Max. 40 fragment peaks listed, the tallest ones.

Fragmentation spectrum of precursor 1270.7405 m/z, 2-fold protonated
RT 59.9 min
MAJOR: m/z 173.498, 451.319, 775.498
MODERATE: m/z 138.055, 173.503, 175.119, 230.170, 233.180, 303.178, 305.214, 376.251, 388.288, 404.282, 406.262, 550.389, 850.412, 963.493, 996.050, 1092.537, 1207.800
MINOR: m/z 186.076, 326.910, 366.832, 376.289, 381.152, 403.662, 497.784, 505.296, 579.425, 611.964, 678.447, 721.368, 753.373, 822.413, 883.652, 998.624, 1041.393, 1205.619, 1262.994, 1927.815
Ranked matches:
1. [+304.2071]-AESEELEIQK[+304.2071]PQVK[+304.2071] (0.99)
Precursor mass error: -0.6 ppm | Share of listed intensity explained: 51% | Cleavages seen: 12 of 13 | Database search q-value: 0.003 | Protein: SRC kinase signaling inhibitor 1 (Srcin1, Q9QXY2) | Precursor neutral mass: 2539.466 Da
Peaks accounted for: 305.214 intact tag; 376.251 b1; 451.319 y1; 505.296 b2; 550.389 y2; 678.447 y3; 721.368 b4; 775.498 y4; 822.413 a5; 850.412 b5; 963.493 b6; 996.050 b12²⁺; 1092.537 b7; 1205.619 b8; 1207.800 y5

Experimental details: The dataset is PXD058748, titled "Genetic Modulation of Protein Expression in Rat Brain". The sample material stems from Rattus norvegicus. Recorded for this sample: material: whole brain. The proteins had been digested by trypsin. Note that the data were acquired on Orbitrap Fusion with HCD fragmentation.